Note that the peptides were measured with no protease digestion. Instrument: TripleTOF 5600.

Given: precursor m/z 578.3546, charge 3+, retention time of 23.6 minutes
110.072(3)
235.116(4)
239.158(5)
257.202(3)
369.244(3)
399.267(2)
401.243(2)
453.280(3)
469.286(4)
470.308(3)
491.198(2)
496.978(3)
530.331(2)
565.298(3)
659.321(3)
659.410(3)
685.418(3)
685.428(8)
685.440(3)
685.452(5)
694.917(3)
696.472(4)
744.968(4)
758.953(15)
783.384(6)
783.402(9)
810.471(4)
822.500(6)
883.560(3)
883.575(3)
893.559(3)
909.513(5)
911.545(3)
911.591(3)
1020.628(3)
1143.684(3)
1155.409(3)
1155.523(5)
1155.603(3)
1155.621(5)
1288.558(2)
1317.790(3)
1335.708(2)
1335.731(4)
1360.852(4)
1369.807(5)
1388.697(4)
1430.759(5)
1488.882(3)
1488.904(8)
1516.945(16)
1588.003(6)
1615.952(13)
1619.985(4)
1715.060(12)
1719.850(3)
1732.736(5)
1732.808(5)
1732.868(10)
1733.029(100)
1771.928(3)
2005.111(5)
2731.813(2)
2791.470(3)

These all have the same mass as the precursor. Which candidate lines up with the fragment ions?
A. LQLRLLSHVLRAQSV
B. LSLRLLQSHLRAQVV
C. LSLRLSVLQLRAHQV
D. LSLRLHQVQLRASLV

Option B.

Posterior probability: 99%
Assigned peaks:
| m/z | ion |
|---|---|
| 758.95 | b13^2 |
| 1615.95 | b14 |
| 822.50 | y7 |
| 909.51 | y8 |
| 696.47 | b6 |
| 810.47 | y14^2 |
| 1619.99 | y14 |
| 1317.79 | b11 |
| 1143.68 | b10-18 |
| 659.41 | b11^2 |
| 893.56 | b8-18 |
| 694.92 | b12^2 |
| 453.28 | b4-17 |
| 470.31 | b4 |
| 911.55 | b8 |
| 110.07 | imm(H) |
| 685.44 | y6 |